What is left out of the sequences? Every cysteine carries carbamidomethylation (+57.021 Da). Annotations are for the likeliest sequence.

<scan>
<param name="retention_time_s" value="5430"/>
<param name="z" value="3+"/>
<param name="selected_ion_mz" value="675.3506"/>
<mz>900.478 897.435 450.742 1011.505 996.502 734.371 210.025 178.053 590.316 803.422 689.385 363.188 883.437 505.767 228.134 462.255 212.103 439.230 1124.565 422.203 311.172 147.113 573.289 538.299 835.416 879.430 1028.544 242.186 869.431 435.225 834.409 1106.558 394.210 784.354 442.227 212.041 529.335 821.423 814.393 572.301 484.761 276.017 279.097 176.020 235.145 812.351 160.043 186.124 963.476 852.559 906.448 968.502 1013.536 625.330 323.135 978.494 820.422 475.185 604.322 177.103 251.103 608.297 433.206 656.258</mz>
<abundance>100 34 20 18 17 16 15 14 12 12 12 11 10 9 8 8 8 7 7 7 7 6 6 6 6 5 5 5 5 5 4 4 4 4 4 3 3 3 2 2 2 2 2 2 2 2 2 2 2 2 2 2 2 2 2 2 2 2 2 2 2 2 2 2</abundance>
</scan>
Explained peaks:
147.113	y1+
363.188	y3+
462.255	y4+
590.316	y5+
689.385	y6+
803.422	y7+
900.478	y8+
450.742	y8++
1028.544	y9+
242.186	b2+
734.371	b6+
897.435	b7+
996.502	b8+
1124.565	b9+
572.301	y5-H2O+
573.289	y5-NH3+
442.227	y8-NH3++
1011.505	y9-NH3+
505.767	y9-H2O++
879.430	b7-H2O+
978.494	b8-H2O+
1106.558	b9-H2O+
968.502	a8+
212.103	int(PN)
228.134	int(VQ)
251.103	int(DY-CO)
279.097	int(DY)
311.172	int(PNV)
439.230	int(VQPN)
538.299	int(PNVQV)
625.330	int(PNVQVS)
Peptide candidates:
1. IKEFTDYVQPNVQVSEK (99%)
Modifications: none | Formula: C91H142N22O30 | Precursor error: +1.9 ppm | Explained intensity: 75% | Backbone bonds with an ion: 11 of 16 | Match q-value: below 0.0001 | Taxon: Pseudomonas aeruginosa | Measured neutral mass: 2023.030 Da

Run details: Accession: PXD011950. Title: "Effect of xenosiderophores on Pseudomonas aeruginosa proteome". The biological source of the sample is Pseudomonas aeruginosa PAO1. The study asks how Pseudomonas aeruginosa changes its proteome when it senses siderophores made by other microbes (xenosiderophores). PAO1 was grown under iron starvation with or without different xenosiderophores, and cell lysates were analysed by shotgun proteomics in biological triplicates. Sample details: strain: PAO1; material: cell lysate; medium: iron-starvation medium. Proteins were subjected to digestion with trypsin. These spectra were measured on Q Exactive.